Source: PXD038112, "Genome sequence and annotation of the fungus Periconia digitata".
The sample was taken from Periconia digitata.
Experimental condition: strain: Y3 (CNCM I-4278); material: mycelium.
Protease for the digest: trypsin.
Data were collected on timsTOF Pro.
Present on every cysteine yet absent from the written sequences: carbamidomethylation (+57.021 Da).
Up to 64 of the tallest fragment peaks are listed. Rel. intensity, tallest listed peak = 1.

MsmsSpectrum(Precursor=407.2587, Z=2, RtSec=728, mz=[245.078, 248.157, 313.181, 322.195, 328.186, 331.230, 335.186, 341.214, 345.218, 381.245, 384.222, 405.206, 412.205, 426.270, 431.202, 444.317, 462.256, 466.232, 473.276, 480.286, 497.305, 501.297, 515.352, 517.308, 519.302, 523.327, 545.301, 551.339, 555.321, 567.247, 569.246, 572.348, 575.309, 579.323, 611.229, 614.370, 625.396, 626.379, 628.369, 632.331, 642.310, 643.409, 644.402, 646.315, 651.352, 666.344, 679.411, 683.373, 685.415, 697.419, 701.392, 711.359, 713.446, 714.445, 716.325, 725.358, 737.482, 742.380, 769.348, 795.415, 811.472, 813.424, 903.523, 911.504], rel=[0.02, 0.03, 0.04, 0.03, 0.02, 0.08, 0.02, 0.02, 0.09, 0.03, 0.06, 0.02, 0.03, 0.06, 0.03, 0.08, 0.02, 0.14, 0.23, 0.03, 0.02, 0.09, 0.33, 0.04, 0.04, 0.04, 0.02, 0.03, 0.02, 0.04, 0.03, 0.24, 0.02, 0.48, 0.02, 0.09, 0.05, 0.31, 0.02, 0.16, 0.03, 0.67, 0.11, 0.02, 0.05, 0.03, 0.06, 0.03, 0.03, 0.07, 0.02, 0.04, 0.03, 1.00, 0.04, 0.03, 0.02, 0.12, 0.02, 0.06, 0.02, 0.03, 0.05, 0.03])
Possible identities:
  VAQAILAK (confidence 0.99)
Formula: C37H68N10O10; Calculated monoisotopic mass: 812.5120 Da; Intensity explained: 46%; Backbone bonds with an ion: 5 of 7; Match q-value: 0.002; Precursor neutral mass: 812.503 Da
Fragment assignments: [(331.230, "y3"), (384.222, "internal AQAI"), (426.270, "internal QAIL"), (444.317, "y4"), (515.352, "y5"), (626.379, "y6-NH3"), (643.409, "y6"), (697.419, "y7-NH3"), (714.445, "y7")]